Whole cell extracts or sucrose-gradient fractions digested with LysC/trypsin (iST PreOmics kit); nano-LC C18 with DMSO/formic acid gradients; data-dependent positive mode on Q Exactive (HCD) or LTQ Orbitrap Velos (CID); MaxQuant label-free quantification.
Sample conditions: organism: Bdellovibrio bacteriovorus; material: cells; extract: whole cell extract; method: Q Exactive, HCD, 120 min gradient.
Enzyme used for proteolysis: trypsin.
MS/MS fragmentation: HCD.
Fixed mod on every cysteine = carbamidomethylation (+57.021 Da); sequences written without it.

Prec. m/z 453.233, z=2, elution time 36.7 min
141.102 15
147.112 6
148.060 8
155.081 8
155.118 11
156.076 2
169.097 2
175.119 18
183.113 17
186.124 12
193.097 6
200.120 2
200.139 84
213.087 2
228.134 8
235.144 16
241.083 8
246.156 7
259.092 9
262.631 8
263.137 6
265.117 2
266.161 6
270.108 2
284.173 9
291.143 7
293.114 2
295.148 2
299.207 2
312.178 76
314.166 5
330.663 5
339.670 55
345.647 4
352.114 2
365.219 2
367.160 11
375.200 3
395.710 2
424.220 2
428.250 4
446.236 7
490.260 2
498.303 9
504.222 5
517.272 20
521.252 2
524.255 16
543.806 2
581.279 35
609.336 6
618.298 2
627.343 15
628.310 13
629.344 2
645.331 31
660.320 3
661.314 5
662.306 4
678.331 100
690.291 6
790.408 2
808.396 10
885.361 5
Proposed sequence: NLPGPDHR (99%)
Modifications: none; Chemical formula: C38H60N14O12; Calculated monoisotopic mass: 904.4515 Da; Bonds covered: 5 of 7; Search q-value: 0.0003; Residues whose order the peaks leave open: N1-L2, P5-D6
Assigned peaks: 175.119: y1, 312.178: y2, 524.255: y4, 262.631: y4++, 581.279: y5, 291.143: y5++, 678.331: y6, 339.670: y6++, 228.134: b2, 295.148: y2-NH3, 660.320: y6-H2O, 330.663: y6-H2O++, 200.139: a2, 155.081: PG internal, 213.087: PD internal, 270.108: GPD internal, 365.219: LPGP internal, 367.160: PGPD internal, 504.222: PGPDH internal